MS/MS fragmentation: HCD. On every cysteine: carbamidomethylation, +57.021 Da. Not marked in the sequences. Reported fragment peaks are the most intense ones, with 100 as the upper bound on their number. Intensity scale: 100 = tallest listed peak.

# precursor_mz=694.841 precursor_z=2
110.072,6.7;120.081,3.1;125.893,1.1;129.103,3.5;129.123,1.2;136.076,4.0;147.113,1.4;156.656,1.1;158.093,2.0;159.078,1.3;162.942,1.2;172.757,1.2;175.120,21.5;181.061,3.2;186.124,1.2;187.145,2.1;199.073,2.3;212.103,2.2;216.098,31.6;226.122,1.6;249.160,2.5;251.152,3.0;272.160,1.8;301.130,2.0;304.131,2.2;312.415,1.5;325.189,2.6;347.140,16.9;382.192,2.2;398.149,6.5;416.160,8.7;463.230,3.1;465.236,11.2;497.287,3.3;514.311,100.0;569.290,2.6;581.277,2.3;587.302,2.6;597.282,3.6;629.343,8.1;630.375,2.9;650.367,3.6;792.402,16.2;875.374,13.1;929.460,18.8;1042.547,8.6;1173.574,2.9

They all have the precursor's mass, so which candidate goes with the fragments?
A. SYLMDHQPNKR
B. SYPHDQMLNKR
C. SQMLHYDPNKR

SQMLHYDPNKR (C).

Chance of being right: 99%
Fragment ions: 110.072 -> immonium H; 136.076 -> immonium Y; 158.093 -> y1-NH3; 175.120 -> y1; 199.073 -> b2-NH3; 212.103 -> internal PN; 216.098 -> b2; 251.152 -> internal LH; 301.130 -> internal HY; 347.140 -> b3; 382.192 -> internal MLH; 416.160 -> internal HYD; 465.236 -> y7^2; 497.287 -> y4-NH3; 514.311 -> y4; 569.290 -> a5; 587.302 -> y9^2; 597.282 -> b5; 629.343 -> y5; 792.402 -> y6; 875.374 -> b7; 929.460 -> y7; 1042.547 -> y8